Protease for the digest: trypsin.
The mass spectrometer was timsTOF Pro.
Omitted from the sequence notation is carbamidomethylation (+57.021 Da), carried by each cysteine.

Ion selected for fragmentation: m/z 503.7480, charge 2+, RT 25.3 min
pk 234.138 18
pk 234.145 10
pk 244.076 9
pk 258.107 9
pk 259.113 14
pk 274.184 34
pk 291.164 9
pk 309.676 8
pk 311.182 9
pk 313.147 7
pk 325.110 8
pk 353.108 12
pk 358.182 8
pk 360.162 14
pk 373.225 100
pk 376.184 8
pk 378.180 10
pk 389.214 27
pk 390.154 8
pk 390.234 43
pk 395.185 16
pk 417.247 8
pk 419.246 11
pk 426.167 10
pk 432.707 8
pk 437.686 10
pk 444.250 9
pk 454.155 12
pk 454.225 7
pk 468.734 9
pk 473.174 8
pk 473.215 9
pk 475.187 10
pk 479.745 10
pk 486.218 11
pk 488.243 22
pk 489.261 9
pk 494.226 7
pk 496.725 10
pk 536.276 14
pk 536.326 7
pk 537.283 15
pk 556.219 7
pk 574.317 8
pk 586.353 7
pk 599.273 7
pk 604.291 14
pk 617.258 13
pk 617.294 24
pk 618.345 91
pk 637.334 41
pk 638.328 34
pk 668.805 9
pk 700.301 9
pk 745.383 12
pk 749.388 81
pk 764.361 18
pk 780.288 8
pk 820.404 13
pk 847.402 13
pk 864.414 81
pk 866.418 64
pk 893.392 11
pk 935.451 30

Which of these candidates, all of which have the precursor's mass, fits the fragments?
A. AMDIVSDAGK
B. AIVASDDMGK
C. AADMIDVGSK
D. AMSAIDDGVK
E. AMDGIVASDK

The answer is AADMIDVGSK, option C.

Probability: 0.99
Annotated peaks:
* 234.145 = y2
* 291.164 = y3
* 390.234 = y4
* 618.345 = y6
* 309.676 = y6++
* 749.388 = y7
* 864.414 = y8
* 432.707 = y8++
* 935.451 = y9
* 258.107 = b3
* 617.258 = b6
* 488.243 = y5-NH3
* 475.187 = internal DMID